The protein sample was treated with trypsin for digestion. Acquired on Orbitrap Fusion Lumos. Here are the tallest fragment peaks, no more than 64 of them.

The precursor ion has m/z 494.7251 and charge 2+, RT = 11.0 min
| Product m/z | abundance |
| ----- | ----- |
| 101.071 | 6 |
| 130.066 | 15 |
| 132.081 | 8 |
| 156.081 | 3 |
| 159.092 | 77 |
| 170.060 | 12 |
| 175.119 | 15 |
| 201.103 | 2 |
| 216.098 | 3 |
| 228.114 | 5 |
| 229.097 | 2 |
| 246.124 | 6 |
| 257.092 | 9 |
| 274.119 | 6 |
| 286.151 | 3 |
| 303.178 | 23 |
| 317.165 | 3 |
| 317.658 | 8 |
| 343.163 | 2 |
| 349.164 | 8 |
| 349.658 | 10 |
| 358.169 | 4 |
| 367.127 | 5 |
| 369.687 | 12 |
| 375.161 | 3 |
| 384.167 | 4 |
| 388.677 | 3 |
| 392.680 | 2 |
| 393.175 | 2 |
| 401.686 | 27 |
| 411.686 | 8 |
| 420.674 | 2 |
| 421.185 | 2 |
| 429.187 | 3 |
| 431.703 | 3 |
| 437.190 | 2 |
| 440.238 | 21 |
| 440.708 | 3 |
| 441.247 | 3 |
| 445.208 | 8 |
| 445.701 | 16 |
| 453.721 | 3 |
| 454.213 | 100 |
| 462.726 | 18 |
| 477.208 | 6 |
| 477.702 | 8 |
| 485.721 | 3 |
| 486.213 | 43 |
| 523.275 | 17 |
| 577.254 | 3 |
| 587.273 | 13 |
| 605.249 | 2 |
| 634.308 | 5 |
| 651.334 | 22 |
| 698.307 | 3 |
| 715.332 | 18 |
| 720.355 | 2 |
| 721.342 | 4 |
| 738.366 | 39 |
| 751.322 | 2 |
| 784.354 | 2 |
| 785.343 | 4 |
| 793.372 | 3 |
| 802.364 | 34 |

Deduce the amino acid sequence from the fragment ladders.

In neutral form, the 2+ precursor at m/z 494.7251 has a mass of 987.436 Da.

y series (read from the C-terminus; start 19.018, water plus a proton):
y1 175.119: +156.101 = R
y2 303.178: +128.059 = Q
y3 440.238: +137.060 = H
y4 587.273: +147.035 = M(+15.99)
y5 715.332: +128.059 = Q
y6 802.364: +87.032 = S
Spacing between the final y ion and MH+: 186.08 = W

The sequence assigned to this spectrum is WSQM(ox)HQR, and its computed mass is 987.434 Da.

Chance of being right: 0.99
Identified fragments: 175.119: y1 | 303.178: y2 | 440.238: y3 | 587.273: y4 | 715.332: y5 | 358.169: y5^2 | 802.364: y6 | 401.686: y6^2 | 274.119: b2 | 286.151: y2-NH3 | 523.275: y4-CH4SO | 651.334: y5-CH4SO | 698.307: y5-NH3 | 349.658: y5-NH3^2 | 738.366: y6-CH4SO | 784.354: y6-H2O | 785.343: y6-NH3 | 369.687: y6-CH4SO^2 | 392.680: y6-H2O^2 | 393.175: y6-NH3^2 | 384.167: b3-H2O | 246.124: a2 | 462.726: precursor-CH4SO^2 | 485.721: precursor-H2O^2 | 486.213: precursor-NH3^2 | 216.098: SQ internal | 101.071: imm. Q | 159.092: imm. W